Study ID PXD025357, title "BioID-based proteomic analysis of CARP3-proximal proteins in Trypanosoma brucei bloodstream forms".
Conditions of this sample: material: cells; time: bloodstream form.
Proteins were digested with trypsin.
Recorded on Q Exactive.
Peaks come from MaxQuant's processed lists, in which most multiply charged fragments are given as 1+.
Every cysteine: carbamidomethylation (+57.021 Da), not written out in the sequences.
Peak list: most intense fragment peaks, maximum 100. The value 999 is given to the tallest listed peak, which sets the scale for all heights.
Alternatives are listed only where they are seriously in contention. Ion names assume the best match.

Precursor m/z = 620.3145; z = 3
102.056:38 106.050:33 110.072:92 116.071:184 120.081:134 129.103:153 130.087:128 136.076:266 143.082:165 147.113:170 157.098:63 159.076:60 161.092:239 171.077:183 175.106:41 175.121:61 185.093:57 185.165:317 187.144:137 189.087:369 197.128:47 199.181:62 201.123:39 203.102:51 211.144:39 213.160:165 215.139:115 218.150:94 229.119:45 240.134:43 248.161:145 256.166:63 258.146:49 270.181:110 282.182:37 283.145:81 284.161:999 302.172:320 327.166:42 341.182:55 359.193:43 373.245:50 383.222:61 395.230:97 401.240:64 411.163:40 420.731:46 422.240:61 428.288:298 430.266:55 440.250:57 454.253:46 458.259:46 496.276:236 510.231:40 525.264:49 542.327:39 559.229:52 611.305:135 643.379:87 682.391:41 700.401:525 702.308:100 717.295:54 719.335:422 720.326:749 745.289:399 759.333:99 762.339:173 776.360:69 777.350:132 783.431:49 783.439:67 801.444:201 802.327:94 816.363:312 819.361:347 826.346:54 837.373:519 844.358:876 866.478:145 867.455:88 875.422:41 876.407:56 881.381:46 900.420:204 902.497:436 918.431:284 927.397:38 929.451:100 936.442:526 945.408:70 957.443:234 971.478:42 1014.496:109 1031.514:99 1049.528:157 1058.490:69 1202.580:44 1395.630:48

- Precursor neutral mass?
  1857.922 Da, i.e. (m/z − 1.00728) × 3.

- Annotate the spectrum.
  147.113  y1
218.150  y2
428.288  y4
542.327  y5
643.379  y6
700.401  y7
801.444  y8
902.497  y9
559.229  b6
745.289  b8
844.358  b9
957.443  b10
1058.490  b11
129.103  y1-H2O
130.087  y1-NH3
201.123  y2-NH3
682.391  y7-H2O
783.439  y8-H2O
826.346  b9-H2O
717.295  a8
816.363  a9
929.451  a10
282.182  internal-PLA
411.163  internal-SHGE
102.056  imm(E)
110.072  imm(H)
136.076  imm(Y)

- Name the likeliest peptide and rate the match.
  GGGYSHGEVITTGTNPLAK [0.99]

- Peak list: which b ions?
  b6, b8, b9, b10 and b11.

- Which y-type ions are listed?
  y1, y2, y4, y5, y6, y7, y8 and y9.

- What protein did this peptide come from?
  adenylate cyclase (Tb07.2F2.270, Q57VK5), residues 297 to 315 (shared; other genes: 3).